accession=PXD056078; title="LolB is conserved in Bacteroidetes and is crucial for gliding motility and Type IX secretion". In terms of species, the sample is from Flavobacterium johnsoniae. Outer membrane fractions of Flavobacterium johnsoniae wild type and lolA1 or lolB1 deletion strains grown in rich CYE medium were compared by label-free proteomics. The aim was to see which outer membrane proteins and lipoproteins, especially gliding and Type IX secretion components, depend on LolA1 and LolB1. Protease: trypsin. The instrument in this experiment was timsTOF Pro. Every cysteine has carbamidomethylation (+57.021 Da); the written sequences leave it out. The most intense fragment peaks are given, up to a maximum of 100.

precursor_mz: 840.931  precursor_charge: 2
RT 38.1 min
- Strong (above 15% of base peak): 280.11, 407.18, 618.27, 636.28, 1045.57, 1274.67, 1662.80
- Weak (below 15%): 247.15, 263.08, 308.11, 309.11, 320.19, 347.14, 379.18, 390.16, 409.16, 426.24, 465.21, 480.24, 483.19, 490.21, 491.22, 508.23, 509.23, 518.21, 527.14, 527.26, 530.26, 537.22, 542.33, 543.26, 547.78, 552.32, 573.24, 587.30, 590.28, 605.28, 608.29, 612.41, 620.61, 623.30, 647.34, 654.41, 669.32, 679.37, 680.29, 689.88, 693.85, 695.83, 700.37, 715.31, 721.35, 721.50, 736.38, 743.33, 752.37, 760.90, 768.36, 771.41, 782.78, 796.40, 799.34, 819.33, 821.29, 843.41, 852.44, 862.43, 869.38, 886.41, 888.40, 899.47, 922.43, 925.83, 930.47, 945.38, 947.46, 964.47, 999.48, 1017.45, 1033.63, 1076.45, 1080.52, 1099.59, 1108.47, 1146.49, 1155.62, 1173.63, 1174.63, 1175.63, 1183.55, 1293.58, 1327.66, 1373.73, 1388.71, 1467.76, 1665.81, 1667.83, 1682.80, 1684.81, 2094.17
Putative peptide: CFVTQPTLSMQIQK
Posterior probability: 0.99
Theoretical neutral mass: 1679.8375 Da
Bonds covered: 8 of 13
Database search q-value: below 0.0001
Measured neutral mass: 1679.847 Da
Order taken from the database: P6-L8, M10-Q11, I12-K14
Explained peaks:
m/z 1045.57: y9
m/z 636.28: b5
m/z 1274.67: y11
m/z 618.27: b5-H2O
m/z 407.18: b3
m/z 280.11: a2
m/z 308.11: b2
m/z 1373.73: y12
m/z 379.18: a3
m/z 1017.45: b9-NH3
m/z 490.21: b4-H2O
m/z 1175.63: y10 2nd isotope
m/z 1174.63: y10 isotope
m/z 1173.63: y10
m/z 647.34: y5
m/z 508.23: b4
m/z 1155.62: y10-H2O
m/z 760.90: y13^2
m/z 530.26: int PTLSM
m/z 1293.58: b11
m/z 947.46: b8
m/z 247.15: int FV
m/z 715.31: b6-H2O
m/z 347.14: int SMQ